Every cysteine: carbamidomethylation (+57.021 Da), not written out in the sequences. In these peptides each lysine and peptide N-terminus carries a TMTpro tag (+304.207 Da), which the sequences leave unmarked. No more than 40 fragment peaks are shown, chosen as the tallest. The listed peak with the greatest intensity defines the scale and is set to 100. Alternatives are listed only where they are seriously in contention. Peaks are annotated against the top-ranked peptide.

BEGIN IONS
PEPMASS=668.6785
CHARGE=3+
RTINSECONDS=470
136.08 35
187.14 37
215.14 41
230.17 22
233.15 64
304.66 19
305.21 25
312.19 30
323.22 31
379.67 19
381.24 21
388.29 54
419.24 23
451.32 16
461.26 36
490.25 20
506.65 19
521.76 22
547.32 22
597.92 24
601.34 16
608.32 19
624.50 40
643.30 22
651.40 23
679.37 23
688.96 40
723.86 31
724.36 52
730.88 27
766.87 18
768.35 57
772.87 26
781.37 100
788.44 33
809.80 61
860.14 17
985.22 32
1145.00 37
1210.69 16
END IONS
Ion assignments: y2 +TL (233.15); b3 +SSE (608.32); b4 +C (768.35); b7²⁺ +MKD (723.86); b8²⁺ +D (781.37); y2-H2O (215.14); b8-NH3²⁺ (772.87); internal MKD (679.37); whole tag (305.21); b7²⁺ M+1 (724.36)
Candidates:
1. SSECMKDDPITL [fairly high, 85%]
Modifications: only the fixed ones
Theoretical neutral mass: 2003.0201 Da
Error: -3.2 ppm
Intensity explained: 35%
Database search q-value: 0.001
Protein's organism: Homo sapiens
Observed mass: 2003.014 Da

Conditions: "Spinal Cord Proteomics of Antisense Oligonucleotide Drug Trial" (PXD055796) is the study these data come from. The biological source of the sample is Homo sapiens. The peptides come from proteins digested with trypsin. The fragmentation method was HCD, and the measurements were made on Orbitrap Astral.